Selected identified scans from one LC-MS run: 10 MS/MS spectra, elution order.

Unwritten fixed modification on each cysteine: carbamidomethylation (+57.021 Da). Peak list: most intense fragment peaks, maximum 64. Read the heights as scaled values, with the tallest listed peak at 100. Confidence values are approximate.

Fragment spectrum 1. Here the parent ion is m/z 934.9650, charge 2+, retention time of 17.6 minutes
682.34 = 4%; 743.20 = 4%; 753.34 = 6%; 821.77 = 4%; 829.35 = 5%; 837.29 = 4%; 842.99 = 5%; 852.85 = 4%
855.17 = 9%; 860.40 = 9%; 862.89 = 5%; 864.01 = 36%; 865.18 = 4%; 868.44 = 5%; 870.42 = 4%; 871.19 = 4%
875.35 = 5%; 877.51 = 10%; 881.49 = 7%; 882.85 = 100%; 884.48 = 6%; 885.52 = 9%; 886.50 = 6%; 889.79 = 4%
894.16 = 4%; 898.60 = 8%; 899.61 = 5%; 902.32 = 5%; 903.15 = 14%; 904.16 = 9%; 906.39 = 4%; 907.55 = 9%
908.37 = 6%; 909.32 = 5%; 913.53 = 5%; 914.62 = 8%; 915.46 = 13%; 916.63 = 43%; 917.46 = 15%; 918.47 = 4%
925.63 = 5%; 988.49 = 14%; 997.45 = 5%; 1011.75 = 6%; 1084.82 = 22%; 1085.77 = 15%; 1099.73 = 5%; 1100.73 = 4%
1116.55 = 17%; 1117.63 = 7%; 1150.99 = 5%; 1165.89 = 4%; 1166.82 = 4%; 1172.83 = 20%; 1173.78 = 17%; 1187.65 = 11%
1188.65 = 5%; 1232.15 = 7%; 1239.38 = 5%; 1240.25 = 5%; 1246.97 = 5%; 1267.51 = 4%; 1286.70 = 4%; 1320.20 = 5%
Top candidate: AAPAGSGAVAGAGAGGAGGGAAQSK (high)
Mods: none; Precursor mass error: +1.0 ppm; Organism: Chlamydomonas reinhardtii; Residues the ladder does not order: P3-A8, G11-A12, G13-A14, G15-K25
Peak labels:
  864.01 y23^2
  1116.55 y15
  988.49 y13
  1187.65 y16
  860.40 y11
  855.17 y23-H2O^2
  881.49 b12
  1117.63 y15 iso1
  753.34 b10
  913.53 y12-H2O
  1188.65 y16 iso1
  1286.70 y17
  682.34 b9

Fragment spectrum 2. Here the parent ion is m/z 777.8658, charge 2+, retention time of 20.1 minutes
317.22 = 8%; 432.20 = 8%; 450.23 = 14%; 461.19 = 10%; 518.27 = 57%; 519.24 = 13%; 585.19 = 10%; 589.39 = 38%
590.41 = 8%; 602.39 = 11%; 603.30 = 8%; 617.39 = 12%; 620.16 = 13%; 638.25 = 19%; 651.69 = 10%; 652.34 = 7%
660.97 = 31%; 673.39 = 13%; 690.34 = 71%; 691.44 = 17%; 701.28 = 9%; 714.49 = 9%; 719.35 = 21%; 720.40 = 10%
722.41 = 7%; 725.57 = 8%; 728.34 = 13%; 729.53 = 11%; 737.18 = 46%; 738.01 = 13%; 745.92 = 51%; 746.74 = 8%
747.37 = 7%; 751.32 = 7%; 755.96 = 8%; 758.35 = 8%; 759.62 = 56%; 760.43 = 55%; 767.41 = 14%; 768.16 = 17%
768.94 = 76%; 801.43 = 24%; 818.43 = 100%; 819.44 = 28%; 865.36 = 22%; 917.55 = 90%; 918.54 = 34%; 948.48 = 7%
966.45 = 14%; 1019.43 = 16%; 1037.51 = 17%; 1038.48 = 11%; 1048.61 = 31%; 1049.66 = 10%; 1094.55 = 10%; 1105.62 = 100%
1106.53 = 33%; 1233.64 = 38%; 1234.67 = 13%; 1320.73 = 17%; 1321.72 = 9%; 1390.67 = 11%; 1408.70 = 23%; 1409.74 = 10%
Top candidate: M(+15.99)SSQGMVQTAGGSAVK (very high)
Mods: oxidation on M1; Precursor mass error: -0.5 ppm; Organism: Chlamydomonas reinhardtii; Residues the ladder does not order: M1-S2, G12-S13, A14-V15
Peak labels:
  818.43 y9
  1105.62 y12
  917.55 y10
  768.94 prec-H2O^2
  690.34 y8
  518.27 y6
  737.18 b7
  1233.64 y13
  589.39 y7
  918.54 y10 iso1
  1106.53 y12 iso1
  660.97 y14^2
  1048.61 y11
  819.44 y9 iso1
  801.43 y9-NH3
  1408.70 b15
  865.36 b8
  719.35 b7-H2O
  638.25 b6
  691.44 y8 iso1
  1037.51 b10
  1320.73 y14
  1019.43 b10-H2O
  966.45 b9
  450.23 b4
  738.01 b7 iso1
  620.16 b6-H2O
  673.39 y8-NH3
  1234.67 y13 iso1
  519.24 y6 iso1
  617.39 y13^2
  1038.48 b10 iso1
  1390.67 b15-H2O or y15-NH3
  720.40 b7-H2O iso1
  461.19 y5
  1094.55 b11
  1049.66 y11 iso1
  1409.74 b15 iso1
  1321.72 y14 iso1
  432.20 b4-H2O
  317.22 y3
  590.41 y7 iso1
  948.48 b9-H2O

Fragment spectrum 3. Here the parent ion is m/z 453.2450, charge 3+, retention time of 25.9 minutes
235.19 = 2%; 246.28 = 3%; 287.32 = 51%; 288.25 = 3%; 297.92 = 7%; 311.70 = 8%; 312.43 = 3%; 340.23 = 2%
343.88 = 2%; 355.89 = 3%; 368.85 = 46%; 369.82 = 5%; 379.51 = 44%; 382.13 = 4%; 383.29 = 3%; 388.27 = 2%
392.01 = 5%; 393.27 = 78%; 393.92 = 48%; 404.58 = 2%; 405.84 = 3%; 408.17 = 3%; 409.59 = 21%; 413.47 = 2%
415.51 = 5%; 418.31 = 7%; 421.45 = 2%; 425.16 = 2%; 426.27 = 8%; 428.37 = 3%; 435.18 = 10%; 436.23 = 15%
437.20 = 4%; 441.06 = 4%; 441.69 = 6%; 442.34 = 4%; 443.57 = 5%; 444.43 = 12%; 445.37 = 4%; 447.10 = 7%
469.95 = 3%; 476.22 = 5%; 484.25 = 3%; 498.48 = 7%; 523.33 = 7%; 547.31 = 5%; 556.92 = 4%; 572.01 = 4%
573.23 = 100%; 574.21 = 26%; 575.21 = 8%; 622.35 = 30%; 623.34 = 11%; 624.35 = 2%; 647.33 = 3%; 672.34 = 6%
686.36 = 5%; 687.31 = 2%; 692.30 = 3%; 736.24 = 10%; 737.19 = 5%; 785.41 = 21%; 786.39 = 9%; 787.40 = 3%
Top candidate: LRGPVVYPDDAR (high)
Mods: none; Precursor mass error: -1.3 ppm; Organism: Chlamydomonas reinhardtii; Residues the ladder does not order: L1-V5, D9-R12
Peak labels:
  573.23 y5
  393.27 b7^2
  287.32 y5^2
  368.85 y6^2
  622.35 b6
  574.21 y5 iso1
  785.41 b7
  623.34 b6 iso1
  736.24 y6
  786.39 b7 iso1
  311.70 b6^2
  523.33 b5
  737.19 y6 iso1
  476.22 y4

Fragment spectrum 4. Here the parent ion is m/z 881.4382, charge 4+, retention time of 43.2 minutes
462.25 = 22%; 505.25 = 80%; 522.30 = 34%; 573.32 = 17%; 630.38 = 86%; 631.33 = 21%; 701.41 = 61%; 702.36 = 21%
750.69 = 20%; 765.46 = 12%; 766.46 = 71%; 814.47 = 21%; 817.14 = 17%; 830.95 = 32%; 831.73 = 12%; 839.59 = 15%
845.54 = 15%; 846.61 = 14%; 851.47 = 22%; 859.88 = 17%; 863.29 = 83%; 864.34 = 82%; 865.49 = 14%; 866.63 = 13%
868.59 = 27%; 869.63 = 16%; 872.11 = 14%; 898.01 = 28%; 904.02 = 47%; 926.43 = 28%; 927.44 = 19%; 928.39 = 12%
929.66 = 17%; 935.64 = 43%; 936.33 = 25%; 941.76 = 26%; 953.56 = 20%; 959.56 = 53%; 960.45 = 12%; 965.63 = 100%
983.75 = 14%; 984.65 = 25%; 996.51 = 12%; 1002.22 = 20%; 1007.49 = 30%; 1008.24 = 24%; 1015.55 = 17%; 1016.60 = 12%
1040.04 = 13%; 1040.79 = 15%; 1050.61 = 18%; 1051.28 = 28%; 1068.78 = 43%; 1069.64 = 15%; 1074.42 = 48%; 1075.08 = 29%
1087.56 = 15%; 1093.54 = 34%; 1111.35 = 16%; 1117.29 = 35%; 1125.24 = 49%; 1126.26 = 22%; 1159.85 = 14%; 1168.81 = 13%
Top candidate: KNTPGADNVIISTHCQNDLGLSTANSLAGAQAGAR (very high)
Mods: only the fixed ones; Precursor mass error: -1.3 ppm; Organism: Chlamydomonas reinhardtii; Residues the ladder does not order: K1-D18, T23-A24, N25-S26, A30-A32, A34-R35
Peak labels:
  630.38 y7
  701.41 y8
  1125.24 b21^2
  1074.42 b32^3
  904.02 b26^3
  1068.78 b20^2
  1093.54 b33^3
  814.47 y9
  702.36 y8 iso1
  631.33 y7 iso1
  1015.55 y11
  573.32 y6
  983.75 b18^2
  1168.81 b22^2
  1040.04 b19^2
  1016.60 y11 iso1

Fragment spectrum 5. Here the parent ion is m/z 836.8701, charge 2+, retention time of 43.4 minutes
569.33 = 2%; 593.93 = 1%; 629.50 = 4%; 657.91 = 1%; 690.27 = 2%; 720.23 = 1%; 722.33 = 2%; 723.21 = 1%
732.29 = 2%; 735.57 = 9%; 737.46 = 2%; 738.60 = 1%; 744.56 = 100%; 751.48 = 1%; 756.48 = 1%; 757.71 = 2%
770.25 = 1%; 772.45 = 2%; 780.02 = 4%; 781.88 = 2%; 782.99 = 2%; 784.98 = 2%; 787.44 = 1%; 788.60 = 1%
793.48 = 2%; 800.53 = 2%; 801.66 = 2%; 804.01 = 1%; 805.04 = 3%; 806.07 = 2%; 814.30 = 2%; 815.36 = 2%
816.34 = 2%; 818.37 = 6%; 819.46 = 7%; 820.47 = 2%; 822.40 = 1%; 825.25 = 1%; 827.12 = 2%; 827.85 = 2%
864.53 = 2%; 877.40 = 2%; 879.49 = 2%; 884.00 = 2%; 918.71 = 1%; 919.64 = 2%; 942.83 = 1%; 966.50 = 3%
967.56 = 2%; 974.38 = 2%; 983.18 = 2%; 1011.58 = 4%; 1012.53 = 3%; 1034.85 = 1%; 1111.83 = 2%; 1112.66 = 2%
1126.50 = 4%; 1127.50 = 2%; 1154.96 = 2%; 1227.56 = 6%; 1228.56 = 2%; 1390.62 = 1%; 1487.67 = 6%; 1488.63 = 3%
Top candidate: NAPYTCSFYSYATK (very high)
Mods: only the fixed ones; Precursor mass error: +1.0 ppm; Organism: Chlamydomonas reinhardtii; Residues the ladder does not order: P3-Y4, S7-F8, Y9-K14
Peak labels:
  744.56 y12^2
  735.57 y12-H2O^2
  1487.67 y12
  1227.56 y10
  1126.50 y9
  780.02 y13^2
  966.50 y8
  1488.63 y12 iso1
  732.29 y6
  1228.56 y10 iso1
  1127.50 y9 iso1
  967.56 y8 iso1

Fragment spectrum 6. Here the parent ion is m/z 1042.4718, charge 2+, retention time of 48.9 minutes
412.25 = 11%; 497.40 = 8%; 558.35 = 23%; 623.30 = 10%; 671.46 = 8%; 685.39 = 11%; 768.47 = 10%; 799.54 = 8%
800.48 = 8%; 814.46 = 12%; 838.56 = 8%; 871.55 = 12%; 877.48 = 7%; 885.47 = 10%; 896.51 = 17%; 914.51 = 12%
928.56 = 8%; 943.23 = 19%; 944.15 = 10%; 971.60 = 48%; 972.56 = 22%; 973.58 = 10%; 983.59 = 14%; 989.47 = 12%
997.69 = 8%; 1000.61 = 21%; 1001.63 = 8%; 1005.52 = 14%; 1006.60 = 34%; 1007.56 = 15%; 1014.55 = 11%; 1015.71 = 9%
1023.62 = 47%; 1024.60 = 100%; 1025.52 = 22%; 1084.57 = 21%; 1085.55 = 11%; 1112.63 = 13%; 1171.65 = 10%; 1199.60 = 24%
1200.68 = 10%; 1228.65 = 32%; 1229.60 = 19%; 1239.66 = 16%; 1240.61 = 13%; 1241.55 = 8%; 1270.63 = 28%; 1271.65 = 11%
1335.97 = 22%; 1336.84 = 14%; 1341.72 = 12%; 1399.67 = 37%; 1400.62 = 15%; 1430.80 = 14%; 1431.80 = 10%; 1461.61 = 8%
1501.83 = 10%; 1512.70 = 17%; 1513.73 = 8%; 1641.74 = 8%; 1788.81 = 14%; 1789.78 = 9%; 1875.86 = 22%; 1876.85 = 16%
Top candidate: AHSFEIEADTSSWGEYVR (very high)
Mods: none; Precursor mass error: +0.4 ppm; Organism: Chlamydomonas reinhardtii; Residues the ladder does not order: A1-H2, S12-W13, G14-R18
Peak labels:
  1399.67 y12
  1270.63 y11
  1199.60 y10
  1875.86 y16
  1084.57 y9
  1000.61 b9
  1512.70 y13
  896.51 y7
  1876.85 y16 iso1
  1400.62 y12 iso1
  983.59 y8
  1788.81 y15
  814.46 b7
  1271.65 y11 iso1
  685.39 b6
  1085.55 y9 iso1
  885.47 b8
  623.30 y5
  1200.68 y10 iso1
  1789.78 y15 iso1
  1461.61 b13
  1641.74 y14
  1513.73 y13 iso1
  1001.63 b9 iso1

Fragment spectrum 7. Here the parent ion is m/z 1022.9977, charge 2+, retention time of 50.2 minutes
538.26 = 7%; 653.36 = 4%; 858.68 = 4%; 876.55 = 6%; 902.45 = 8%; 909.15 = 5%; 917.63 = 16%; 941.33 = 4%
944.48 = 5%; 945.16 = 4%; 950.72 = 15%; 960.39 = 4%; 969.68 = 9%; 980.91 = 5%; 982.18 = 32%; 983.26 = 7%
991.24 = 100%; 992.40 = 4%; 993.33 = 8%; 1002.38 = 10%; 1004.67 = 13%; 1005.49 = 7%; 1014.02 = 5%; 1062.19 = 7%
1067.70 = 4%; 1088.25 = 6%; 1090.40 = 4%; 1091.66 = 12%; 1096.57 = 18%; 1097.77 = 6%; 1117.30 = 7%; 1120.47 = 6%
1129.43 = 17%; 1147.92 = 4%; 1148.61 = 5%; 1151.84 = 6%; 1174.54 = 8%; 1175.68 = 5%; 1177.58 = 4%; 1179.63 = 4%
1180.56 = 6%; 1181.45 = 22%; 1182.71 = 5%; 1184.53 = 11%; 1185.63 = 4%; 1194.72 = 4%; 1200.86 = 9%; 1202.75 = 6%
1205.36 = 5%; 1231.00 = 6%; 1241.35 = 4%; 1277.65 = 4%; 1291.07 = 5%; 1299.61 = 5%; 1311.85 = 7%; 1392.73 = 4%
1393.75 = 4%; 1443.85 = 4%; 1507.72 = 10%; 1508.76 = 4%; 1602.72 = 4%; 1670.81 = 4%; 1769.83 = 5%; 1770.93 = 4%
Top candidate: EVTLGFVDLM(+15.99)RDDYVEK (high)
Mods: oxidation on M10; Precursor mass error: -0.7 ppm; Organism: Chlamydomonas reinhardtii; Residues the ladder does not order: E1-V2, T3-L4, G5-V7, L9-R11, E16-K17
Peak labels:
  1184.53 y9
  1507.72 b13
  538.26 y4
  1769.83 b15
  1014.02 prec-H2O^2
  1299.61 y10
  909.15 y15^2
  1393.75 b12 iso1
  1770.93 b15 iso1
  653.36 y5
  1392.73 b12
  1185.63 y9 iso1
  1277.65 b11
  1670.81 b14
  1508.76 b13 iso1
  1602.72 y13

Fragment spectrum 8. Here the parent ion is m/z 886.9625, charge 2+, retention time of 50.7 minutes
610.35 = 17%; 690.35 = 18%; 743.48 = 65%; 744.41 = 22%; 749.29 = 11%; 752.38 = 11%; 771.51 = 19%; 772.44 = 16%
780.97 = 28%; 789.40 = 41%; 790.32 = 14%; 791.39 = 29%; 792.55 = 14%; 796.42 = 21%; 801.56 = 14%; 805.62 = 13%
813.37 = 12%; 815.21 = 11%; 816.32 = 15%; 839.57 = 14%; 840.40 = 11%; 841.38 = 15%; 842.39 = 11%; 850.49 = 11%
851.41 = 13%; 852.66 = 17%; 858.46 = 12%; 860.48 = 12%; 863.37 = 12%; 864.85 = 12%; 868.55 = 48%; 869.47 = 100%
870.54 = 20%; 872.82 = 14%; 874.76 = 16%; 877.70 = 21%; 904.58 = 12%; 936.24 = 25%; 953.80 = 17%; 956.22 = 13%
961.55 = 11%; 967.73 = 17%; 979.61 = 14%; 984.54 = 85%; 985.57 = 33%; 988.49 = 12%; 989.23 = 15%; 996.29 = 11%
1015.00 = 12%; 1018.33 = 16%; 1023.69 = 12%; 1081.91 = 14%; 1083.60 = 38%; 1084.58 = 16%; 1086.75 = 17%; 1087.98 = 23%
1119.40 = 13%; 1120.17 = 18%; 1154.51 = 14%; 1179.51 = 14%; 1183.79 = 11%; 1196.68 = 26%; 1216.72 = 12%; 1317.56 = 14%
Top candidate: AFAESALVDPVEVNVGR (high)
Mods: none; Precursor mass error: -0.0 ppm; Organism: Chlamydomonas reinhardtii; Residues the ladder does not order: A1-A6, V11-R17
Peak labels:
  869.47 y8
  984.54 y9
  789.40 b8
  1083.60 y10
  985.57 y9 iso1
  1196.68 y11
  870.54 y8 iso1
  690.35 b7
  772.44 y7
  1084.58 y10 iso1
  790.32 b8 iso1
  851.41 y16^2 or y8-H2O

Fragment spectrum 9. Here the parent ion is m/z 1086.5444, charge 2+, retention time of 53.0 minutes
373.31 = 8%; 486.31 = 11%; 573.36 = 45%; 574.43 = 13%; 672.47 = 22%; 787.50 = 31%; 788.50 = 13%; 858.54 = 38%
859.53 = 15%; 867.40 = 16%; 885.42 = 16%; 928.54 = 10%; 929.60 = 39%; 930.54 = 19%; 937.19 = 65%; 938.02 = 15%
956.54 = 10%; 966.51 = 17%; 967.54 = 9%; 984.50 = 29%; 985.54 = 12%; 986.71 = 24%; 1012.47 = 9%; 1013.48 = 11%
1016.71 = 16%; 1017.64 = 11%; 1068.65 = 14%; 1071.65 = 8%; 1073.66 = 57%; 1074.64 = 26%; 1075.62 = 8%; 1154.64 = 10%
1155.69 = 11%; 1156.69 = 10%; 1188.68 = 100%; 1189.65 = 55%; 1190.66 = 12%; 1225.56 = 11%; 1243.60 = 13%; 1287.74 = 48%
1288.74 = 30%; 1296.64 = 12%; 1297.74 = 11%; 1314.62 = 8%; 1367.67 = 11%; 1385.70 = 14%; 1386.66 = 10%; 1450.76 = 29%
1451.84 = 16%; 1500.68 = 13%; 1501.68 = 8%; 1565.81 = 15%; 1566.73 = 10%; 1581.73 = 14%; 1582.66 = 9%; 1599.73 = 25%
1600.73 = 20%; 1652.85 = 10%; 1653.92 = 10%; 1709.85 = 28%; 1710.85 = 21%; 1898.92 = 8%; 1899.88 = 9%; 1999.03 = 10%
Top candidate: SLVYGSDYVDGSAADVSLVVR (very high)
Mods: none; Precursor mass error: -0.2 ppm; Organism: Chlamydomonas reinhardtii; Residues the ladder does not order: S1-L2, V20-R21
Peak labels:
  1188.68 y12
  937.19 y18^2
  1073.66 y11
  1189.65 y12 iso1
  1287.74 y13
  573.36 y5
  929.60 y9
  858.54 y8
  787.50 y7
  1288.74 y13 iso1
  1450.76 y14
  984.50 b9
  1709.85 y17
  1074.64 y11 iso1
  1599.73 b16
  986.71 y19^2
  672.47 y6
  1710.85 y17 iso1
  1600.73 b16 iso1
  930.54 y9 iso1
  966.51 b9-H2O
  885.42 b8
  1451.84 y14 iso1
  867.40 b8-H2O
  1016.71 y10
  1565.81 y15
  859.53 y8 iso1
  1581.73 b16-H2O
  1385.70 b14
  1243.60 b12
  574.43 y5 iso1
  788.50 y7 iso1
  1500.68 b15
  985.54 b9 iso1
  1296.64 b13-H2O
  1367.67 b14-H2O
  1017.64 y10 iso1
  486.31 y4
  1225.56 b12-H2O
  1297.74 b13-H2O iso1
  1652.85 y16
  1566.73 y15 iso1
  1653.92 y16 iso1
  956.54 a9
  1386.66 b14 iso1
  967.54 b9-H2O iso1
  1899.88 b19 iso1
  1582.66 b16-H2O iso1
  1501.68 b15 iso1
  1898.92 b19
  373.31 y3
  1314.62 b13

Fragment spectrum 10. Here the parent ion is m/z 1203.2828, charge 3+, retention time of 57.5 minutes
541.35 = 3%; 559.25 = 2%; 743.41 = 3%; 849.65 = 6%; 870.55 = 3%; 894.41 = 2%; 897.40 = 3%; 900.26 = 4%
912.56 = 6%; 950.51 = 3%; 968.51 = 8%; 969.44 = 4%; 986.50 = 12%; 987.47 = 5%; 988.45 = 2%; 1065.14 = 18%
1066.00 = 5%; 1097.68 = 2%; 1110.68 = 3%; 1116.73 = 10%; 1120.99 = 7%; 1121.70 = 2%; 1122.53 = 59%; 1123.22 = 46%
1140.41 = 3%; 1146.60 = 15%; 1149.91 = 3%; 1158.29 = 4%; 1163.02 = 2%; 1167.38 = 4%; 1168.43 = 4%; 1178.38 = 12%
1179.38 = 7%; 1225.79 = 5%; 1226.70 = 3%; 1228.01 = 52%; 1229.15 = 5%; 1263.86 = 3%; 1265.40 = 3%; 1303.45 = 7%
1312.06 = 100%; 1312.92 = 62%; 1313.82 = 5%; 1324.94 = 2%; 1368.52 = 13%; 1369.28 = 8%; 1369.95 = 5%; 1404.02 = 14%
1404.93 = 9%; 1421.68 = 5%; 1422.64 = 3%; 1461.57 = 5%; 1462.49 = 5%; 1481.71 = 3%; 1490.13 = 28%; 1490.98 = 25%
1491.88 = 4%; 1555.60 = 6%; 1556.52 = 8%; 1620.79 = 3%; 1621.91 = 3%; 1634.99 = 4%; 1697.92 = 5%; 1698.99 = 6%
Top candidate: GDAPGTMGDALPAVDLGTGLTPLYVGAGGLHTCALLR (high)
Mods: only the fixed ones; Precursor mass error: +2.5 ppm; Organism: Chlamydomonas reinhardtii; Residues the ladder does not order: G1-A3, P4-T6, A10-L11, P12-A13, D15-L16, G17-T21, P22-V25, G26-A27, G28-L30, H31-R37
Peak labels:
  1312.06 y26^2
  1122.53 y34^3
  1228.01 y24^2
  1490.13 y30^2
  1065.14 y32-H2O^3
  1404.02 y28^2
  1368.52 b15 or y27^2
  986.50 b11
  1178.38 y23^2
  1116.73 y34-NH3^3 or y34-H2O^3
  1555.60 y31^2
  1698.99 y16 iso1
  987.47 b11 iso1
  1697.92 y16
  1461.57 y29^2
  1225.79 y12
  870.55 y7
  1226.70 y12 iso1
  1481.71 b16
  1097.68 y10

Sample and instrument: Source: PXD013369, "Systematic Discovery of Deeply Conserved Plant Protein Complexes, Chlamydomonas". Source species: Chlamydomonas reinhardtii. Experimental condition: run type: fraction series; material: whole cells; fraction: 50. Digest: trypsin. Ion dissociation was performed by CID. Low-resolution MS/MS; allow 0.5 m/z on fragment masses.